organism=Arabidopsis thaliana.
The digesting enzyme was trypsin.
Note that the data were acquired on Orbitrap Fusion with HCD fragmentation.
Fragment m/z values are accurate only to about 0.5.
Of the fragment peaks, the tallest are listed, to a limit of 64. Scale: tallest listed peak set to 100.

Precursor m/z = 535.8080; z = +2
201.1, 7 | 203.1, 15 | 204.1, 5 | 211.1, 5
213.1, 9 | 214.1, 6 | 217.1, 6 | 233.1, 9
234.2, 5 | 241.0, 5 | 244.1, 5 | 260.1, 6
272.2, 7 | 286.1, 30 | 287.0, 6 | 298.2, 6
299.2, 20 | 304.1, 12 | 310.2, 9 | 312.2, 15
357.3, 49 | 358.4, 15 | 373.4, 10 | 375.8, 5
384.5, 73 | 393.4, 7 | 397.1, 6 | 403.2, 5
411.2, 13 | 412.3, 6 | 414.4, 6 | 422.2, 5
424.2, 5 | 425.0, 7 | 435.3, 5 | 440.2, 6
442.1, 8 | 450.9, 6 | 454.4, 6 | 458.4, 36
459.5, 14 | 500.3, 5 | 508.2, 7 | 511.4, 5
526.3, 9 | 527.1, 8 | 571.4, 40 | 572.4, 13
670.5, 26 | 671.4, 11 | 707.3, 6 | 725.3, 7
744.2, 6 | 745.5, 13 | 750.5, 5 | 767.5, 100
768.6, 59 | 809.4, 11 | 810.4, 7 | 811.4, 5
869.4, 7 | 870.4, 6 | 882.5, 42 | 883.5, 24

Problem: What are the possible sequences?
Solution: STDPVITPLK
Match confidence: firm

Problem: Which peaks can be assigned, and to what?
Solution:
  260.1 y2
  286.1 b3-H2O
  304.1 b3
  357.3 y3
  358.4 y3 M+1
  384.5 y7++
  440.2 y4-H2O
  458.4 y4
  459.5 y4 M+1
  500.3 b5
  571.4 y5
  572.4 y5 M+1
  670.5 y6
  671.4 y6 M+1
  750.5 y7-NH3
  767.5 y7
  768.6 y7 M+1
  811.4 b8
  882.5 y8
  883.5 y8 M+1

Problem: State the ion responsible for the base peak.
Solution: The signal at m/z 767.5 is annotated y7: the last 7 residues (PVITPLK), charge 1+.

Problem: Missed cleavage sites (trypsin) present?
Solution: No missed cleavages.

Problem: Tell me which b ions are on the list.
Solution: b3, b5 and b8.

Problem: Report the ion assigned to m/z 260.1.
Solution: Peak at m/z 260.1, assigned y2: the last 2 residues (LK), charge 1+.